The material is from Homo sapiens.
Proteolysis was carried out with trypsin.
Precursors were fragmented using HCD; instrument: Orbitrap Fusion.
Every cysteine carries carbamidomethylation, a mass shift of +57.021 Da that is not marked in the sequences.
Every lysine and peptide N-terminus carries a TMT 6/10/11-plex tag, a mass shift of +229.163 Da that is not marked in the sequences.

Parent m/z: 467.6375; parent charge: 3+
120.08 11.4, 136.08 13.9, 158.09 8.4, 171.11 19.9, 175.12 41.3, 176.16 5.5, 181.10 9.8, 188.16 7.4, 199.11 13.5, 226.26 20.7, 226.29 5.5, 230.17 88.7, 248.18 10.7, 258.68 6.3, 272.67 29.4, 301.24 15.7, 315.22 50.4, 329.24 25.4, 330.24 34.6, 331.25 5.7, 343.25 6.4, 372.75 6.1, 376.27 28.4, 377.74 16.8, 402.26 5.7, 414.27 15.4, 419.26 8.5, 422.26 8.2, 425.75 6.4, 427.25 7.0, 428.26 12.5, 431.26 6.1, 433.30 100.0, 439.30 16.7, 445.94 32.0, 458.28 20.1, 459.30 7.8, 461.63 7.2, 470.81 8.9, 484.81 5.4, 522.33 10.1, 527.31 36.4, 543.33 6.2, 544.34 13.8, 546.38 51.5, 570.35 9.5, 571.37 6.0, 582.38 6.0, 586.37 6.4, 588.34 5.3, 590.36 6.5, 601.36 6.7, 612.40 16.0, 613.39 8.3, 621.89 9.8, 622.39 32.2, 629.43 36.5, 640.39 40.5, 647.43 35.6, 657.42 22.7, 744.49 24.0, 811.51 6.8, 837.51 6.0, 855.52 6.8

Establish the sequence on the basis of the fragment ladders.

From precursor m/z 467.6375 and charge 3+, the neutral mass comes to 1399.891 Da.

With water plus a proton (19.018) as the starting point, the y ladder from the C-terminus reads:
y1 376.27: +357.25 = K(+229.16)
y2 433.30: +57.03 = G
y3 546.38: +113.08 = L/I
y4 647.43: +101.05 = T
y5 744.49: +97.06 = P
Interval from the last y ion to the full peptide (MH+): 656.41 = a gap of unknown composition

b fragments, read from the N-terminus, starting with one proton (1.007):
b 544.34: +543.33 = a gap of unknown composition
b 657.42: +113.08 = L/I
b 855.52: +198.10 = maybe P + T; order not shown
Spacing between the final b ion and MH+ minus water: 527.37 = a gap of unknown composition

These steps get as far as [543.33]LPTLGK, leaving the gaps open. Leu and Ile weigh the same, so both are written L.

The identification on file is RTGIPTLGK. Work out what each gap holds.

- [TMT6plex]-RTG: calculated 543.333, observed 543.33
The whole peptide comes to 1399.892 Da, against 1399.891 measured.

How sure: secure, 99%
Fragment annotation:
171.11 → internal GI
181.10 → internal PT-H2O
199.11 → internal PT
230.17 → cleaved tag
272.67 → b3(2+)
315.22 → y4-H2O(2+)
372.75 → y5(2+)
376.27 → y1
377.74 → b5(2+)
419.26 → b6-H2O(2+)
428.26 → b6(2+)
433.30 → y2
461.63 → p-H2O(3+)
484.81 → b7(2+)
527.31 → b3-NH3
544.34 → b3
546.38 → y3
629.43 → a4
640.39 → b4-NH3
647.43 → y4
657.42 → b4
744.49 → y5
837.51 → b6-H2O
855.52 → b6